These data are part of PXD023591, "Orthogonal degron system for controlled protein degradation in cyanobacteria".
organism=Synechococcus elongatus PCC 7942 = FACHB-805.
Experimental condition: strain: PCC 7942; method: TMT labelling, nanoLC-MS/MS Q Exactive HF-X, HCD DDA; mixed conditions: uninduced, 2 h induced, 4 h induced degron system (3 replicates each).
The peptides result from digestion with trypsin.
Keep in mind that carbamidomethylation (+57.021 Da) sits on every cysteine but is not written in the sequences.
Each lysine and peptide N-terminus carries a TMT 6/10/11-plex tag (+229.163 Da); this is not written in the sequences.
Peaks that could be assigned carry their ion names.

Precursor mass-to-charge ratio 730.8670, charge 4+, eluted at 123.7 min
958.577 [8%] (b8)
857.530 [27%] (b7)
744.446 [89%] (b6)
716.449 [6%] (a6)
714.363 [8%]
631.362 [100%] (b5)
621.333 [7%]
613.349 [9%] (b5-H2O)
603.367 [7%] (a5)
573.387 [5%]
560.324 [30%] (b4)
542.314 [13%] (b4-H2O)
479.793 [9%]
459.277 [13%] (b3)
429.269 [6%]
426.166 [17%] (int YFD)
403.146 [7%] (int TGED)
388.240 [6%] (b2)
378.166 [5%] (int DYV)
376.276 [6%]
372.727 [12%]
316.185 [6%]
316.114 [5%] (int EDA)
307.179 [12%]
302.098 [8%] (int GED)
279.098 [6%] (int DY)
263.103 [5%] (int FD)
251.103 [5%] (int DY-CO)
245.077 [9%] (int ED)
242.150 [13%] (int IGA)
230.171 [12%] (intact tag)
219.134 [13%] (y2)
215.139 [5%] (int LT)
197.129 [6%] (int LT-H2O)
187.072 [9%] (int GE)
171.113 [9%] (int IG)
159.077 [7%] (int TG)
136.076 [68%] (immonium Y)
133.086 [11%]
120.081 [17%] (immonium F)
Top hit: SAATALLTGEDADEAGAYFDYVIGALS 90%
Formula: C127[13C]4H199N28[15N]O46
Calculated mass: 2919.4229 Da
Precursor mass error: +5.5 ppm
Backbone bonds with an ion: 8 of 26
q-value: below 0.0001
Source protein: Allophycocyanin alpha chain (apcA, P06112)
Species: Synechococcus sp.
Neutral mass: 2919.439 Da